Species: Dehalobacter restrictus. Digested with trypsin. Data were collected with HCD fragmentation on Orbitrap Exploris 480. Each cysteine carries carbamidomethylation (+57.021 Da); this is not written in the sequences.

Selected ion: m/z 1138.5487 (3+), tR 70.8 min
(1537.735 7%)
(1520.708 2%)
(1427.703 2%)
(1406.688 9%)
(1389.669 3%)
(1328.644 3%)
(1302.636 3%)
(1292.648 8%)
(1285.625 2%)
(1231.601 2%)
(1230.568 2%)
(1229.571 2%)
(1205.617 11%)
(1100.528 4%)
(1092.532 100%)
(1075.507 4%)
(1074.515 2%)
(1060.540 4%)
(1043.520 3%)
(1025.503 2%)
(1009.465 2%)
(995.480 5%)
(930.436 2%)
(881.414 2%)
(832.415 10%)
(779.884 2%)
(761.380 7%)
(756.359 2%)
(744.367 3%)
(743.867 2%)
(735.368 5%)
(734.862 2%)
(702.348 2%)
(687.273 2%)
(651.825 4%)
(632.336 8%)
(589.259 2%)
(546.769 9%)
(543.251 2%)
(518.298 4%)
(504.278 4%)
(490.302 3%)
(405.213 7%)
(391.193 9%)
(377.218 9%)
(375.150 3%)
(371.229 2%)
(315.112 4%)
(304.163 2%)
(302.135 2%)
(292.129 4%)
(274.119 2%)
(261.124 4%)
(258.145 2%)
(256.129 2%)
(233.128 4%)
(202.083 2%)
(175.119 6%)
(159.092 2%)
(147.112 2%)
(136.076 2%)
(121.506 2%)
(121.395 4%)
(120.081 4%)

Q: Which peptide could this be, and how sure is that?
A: FSGIINNSNLGNATTASDVMNSLPYAEQISER
Probability: 99%
Lower-ranked matches: none found

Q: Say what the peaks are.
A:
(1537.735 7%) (y13)
(1520.708 2%) (y13-NH3)
(1427.703 2%) (n/a)
(1406.688 9%) (y12)
(1389.669 3%) (y12-NH3)
(1328.644 3%) (n/a)
(1302.636 3%) (b13)
(1292.648 8%) (y11)
(1285.625 2%) (b13-NH3)
(1231.601 2%) (b12)
(1230.568 2%) (n/a)
(1229.571 2%) (n/a)
(1205.617 11%) (y10)
(1100.528 4%) (b11-NH3)
(1092.532 100%) (y9)
(1075.507 4%) (y9-NH3)
(1074.515 2%) (y9-H2O)
(1060.540 4%) (b10)
(1043.520 3%) (b10-NH3)
(1025.503 2%) (n/a)
(1009.465 2%) (n/a)
(995.480 5%) (y8)
(930.436 2%) (b9-NH3)
(881.414 2%) (n/a)
(832.415 10%) (y7)
(779.884 2%) (n/a)
(761.380 7%) (y6)
(756.359 2%) (n/a)
(744.367 3%) (n/a)
(743.867 2%) (n/a)
(735.368 5%) (n/a)
(734.862 2%) (n/a)
(702.348 2%) (internal PYAEQI)
(687.273 2%) (n/a)
(651.825 4%) (n/a)
(632.336 8%) (b6)
(589.259 2%) (internal PYAEQ)
(546.769 9%) (y9++)
(543.251 2%) (n/a)
(518.298 4%) (b5)
(504.278 4%) (y4)
(490.302 3%) (a5)
(405.213 7%) (b4)
(391.193 9%) (y3)
(377.218 9%) (a4)
(375.150 3%) (internal TASD)
(371.229 2%) (internal SGII)
(315.112 4%) (n/a)
(304.163 2%) (y2)
(302.135 2%) (internal SDV)
(292.129 4%) (b3)
(274.119 2%) (b3-H2O)
(261.124 4%) (internal PY)
(258.145 2%) (internal SGI)
(256.129 2%) (n/a)
(233.128 4%) (internal PY-CO)
(202.083 2%) (internal NS)
(175.119 6%) (y1)
(159.092 2%) (n/a)
(147.112 2%) (n/a)
(136.076 2%) (imm. Y)
(121.506 2%) (n/a)
(121.395 4%) (n/a)
(120.081 4%) (imm. F)

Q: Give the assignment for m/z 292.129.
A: The m/z 292.129 peak is b3, meaning the first 3 residues (FSG), charge 1+.

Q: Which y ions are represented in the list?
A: y1, y2, y3, y4, y6, y7, y8, y9, y10, y11, y12 and y13.

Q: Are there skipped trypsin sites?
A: No missed cleavages.

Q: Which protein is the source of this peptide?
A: CobQ/CobB/MinD/ParA nucleotide binding domain-containing protein (GQ588_09215, A0A857DHH9), residues 153 to 184.